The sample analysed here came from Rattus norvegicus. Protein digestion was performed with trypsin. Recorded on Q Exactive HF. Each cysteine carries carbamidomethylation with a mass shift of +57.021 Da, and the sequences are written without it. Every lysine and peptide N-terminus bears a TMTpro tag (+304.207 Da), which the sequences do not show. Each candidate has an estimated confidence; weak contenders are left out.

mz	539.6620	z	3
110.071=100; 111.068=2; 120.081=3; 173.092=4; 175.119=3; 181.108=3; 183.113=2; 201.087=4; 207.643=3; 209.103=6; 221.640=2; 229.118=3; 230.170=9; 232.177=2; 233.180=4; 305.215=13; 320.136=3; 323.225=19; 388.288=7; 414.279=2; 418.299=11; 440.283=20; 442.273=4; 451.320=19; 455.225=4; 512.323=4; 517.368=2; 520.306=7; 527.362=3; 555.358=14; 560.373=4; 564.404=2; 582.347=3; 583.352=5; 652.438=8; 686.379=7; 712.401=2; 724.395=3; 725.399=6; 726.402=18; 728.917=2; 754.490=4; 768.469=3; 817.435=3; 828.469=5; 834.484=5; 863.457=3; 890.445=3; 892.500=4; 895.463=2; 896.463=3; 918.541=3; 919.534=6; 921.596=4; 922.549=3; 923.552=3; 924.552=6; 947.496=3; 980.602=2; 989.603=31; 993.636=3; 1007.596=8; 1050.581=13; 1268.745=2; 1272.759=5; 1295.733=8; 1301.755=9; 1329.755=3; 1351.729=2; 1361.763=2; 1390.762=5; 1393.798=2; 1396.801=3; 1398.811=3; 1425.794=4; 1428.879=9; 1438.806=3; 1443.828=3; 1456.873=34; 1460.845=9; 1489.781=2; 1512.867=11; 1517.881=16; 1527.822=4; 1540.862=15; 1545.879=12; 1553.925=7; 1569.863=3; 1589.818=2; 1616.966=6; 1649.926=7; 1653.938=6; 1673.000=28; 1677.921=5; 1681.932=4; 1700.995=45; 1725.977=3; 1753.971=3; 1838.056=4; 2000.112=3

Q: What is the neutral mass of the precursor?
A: With 1.00728 as the proton mass, (m/z − 1.00728) × 3 = 1615.964 Da.

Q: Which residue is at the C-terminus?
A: K, that is, lysine.

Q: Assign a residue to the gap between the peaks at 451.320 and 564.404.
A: gap=113.084; residue=leucine or isoleucine (L/I); residue mass=113.084

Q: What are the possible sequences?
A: LHVNGNNIK
Chance of being right: 95%

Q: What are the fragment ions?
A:
* 110.071 = imm H
* 305.215 = tag ion
* 418.299 = b1
* 451.320 = y1
* 527.362 = a2
* 555.358 = b2
* 564.404 = y2
* 768.469 = b4
* 1616.966 = precursor